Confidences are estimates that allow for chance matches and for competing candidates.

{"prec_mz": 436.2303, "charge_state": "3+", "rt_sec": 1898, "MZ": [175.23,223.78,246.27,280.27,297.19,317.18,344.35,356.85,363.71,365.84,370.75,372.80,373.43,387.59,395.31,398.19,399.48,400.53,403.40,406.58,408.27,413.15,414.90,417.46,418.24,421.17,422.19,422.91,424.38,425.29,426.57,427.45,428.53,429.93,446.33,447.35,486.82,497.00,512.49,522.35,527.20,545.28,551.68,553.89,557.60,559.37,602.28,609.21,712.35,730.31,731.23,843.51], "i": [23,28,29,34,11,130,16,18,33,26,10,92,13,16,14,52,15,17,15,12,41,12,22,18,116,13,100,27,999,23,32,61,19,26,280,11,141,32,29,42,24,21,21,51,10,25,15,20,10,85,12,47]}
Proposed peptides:
  EAGGTFGKIEAAR: 99%
PTMs: none
Molecular formula: C56H91N17O19
Monoisotopic mass: 1305.6677 Da
Precursor error: +1.0 ppm
Measured neutral mass: 1305.669 Da
Residues the ladder does not order: E1-A2, T5-F6, G7-K8
Peaks accounted for:
- y1, 175.23
- y2, 246.27
- y5^2+, 280.27
- y3, 317.18
- y7^2+, 372.80
- b5-H2O, 398.19
- b9-H2O^2+, 422.19
- y4, 446.33
- y4 isotope, 447.35
- b10-H2O^2+, 486.82
- y9^2+, 497.00
- y11^2+, 553.89
- y5, 559.37
- b8-H2O, 730.31
- b8-H2O isotope, 731.23
- b9-H2O, 843.51

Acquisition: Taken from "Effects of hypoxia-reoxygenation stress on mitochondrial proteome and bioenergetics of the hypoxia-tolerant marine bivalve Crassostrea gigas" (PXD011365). Sample species: Magallana gigas. Sample details: material: gill mitochondria. Protease used: trypsin. The peptide ions were fragmented by CID. Expect fragment mass errors of up to 0.5 m/z.